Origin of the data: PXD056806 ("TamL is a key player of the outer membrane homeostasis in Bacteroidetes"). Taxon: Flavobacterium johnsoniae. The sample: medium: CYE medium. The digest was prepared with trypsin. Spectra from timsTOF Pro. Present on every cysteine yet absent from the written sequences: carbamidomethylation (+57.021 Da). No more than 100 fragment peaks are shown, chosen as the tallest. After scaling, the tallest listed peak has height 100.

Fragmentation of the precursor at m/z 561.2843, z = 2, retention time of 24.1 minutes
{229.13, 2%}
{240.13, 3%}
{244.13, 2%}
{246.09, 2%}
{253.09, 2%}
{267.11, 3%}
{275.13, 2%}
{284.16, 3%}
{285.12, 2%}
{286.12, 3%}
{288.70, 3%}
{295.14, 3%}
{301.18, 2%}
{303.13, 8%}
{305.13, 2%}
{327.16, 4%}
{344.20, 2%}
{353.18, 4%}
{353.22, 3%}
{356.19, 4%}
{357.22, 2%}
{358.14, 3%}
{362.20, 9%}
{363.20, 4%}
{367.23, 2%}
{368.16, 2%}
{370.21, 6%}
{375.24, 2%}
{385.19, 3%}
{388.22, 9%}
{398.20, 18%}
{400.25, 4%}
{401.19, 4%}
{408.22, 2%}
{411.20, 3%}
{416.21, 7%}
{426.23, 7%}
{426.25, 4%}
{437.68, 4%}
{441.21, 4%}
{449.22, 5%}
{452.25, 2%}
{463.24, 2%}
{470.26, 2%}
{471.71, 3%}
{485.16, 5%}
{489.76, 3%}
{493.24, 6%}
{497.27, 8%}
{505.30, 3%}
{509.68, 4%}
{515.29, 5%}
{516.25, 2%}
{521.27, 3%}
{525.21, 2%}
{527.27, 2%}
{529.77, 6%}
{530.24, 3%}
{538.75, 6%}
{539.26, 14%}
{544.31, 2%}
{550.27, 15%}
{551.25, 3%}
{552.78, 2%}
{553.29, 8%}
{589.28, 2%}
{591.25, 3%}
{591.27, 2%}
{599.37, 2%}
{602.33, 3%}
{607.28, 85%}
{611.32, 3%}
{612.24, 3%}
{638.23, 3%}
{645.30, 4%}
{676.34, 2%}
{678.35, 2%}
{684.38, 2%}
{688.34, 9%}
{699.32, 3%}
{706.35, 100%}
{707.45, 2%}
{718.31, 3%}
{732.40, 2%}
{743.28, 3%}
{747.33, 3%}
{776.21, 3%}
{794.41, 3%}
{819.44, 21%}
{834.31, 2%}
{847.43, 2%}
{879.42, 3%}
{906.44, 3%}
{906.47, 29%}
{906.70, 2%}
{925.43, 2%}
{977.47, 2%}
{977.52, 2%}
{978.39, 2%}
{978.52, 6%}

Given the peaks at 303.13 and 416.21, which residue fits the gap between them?
Observed difference: 113.08. Matching residue: leucine or isoleucine (L/I). Residue mass: 113.08.

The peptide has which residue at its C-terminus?
K = lysine.

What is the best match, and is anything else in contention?
  SGASIVGGMSQK | 99%

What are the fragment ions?
706.35 = y_7, 607.28 = y_6, 906.47 = y_9, 819.44 = y_8, 398.20 = b_5-H2O, 550.27 = y_5, 388.22 = a_5, 688.34 = y_7-H2O, 362.20 = y_3, 497.27 = b_6-H2O, 303.13 = b_4, 416.21 = b_5, 493.24 = y_4, 295.14 = y_6-H2O²⁺, 611.32 = b_8-H2O, 285.12 = b_4-H2O, 589.28 = y_6-H2O, 977.52 = y_10, 552.78 = precursor-NH3²⁺, 344.20 = y_3-H2O, 275.13 = a_4

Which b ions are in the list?
b4 and b5.

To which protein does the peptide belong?
Undecaprenyl-diphosphatase (uppP, Q9RB37), residues 156 to 167.

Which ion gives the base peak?
The peak at m/z 706.35 is y_7: the last 7 residues (VGGMSQK), charge 1+.